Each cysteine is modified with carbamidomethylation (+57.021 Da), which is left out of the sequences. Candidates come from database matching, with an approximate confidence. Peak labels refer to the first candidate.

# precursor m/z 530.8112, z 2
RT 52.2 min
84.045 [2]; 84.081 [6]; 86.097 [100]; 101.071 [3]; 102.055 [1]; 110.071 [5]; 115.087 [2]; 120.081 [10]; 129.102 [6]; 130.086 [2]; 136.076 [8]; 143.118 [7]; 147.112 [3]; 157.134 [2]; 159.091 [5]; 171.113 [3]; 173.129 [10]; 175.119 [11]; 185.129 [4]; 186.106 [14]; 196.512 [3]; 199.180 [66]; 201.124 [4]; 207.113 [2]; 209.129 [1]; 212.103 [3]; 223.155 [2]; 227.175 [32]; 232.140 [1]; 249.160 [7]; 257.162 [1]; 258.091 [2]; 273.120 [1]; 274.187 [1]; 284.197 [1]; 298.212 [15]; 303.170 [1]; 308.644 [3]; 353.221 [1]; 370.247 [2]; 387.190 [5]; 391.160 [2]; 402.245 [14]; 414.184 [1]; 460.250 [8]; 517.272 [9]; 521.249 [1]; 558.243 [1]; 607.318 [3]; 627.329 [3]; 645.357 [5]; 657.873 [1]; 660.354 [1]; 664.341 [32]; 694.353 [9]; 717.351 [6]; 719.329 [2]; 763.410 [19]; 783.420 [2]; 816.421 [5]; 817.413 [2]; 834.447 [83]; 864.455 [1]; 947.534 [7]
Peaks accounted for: Q-NH3 immonium (84.05), L/I immonium (86.10), Q immonium (101.07), F immonium (120.08), int. AV-CO (143.12), int. IA-CO (157.13), int. AV (171.11), y1 (175.12), int. IA (185.13), a2 (199.18), b2 (227.18), y2-NH3 (257.16), y2 (274.19), int. IAV (284.20), b3 (298.21), int. FDQ (391.16), y3 (402.25), y4 (517.27), y5 (664.34), y6 (763.41), y7-NH3 (817.41), y7 (834.45), y8 (947.53)
Best hit: IIAVFDQVR
Estimated confidence: 0.99
PTMs: none
Chemical formula: C49H81N13O13
Matched intensity: 74%
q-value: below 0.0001
Apparently also in the isolation window: KQIPCVGISFGIDR (3+, m/z 530.62): b3 (370.25), y4 (460.25), y5 (607.32), b5 (627.33), y6 (694.35), b7 (783.42), y8 (864.46)

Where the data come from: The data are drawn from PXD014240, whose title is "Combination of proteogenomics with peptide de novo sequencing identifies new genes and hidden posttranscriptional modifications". Source species: Sordaria macrospora. Sample details: strain: R19027 (wild type); genotype: wild type; genome: PRJNA391581; material: mycelium; time: 7 days; medium: BMM liquid medium; method: trypsin digestion, pH 8. Protease used: trypsin.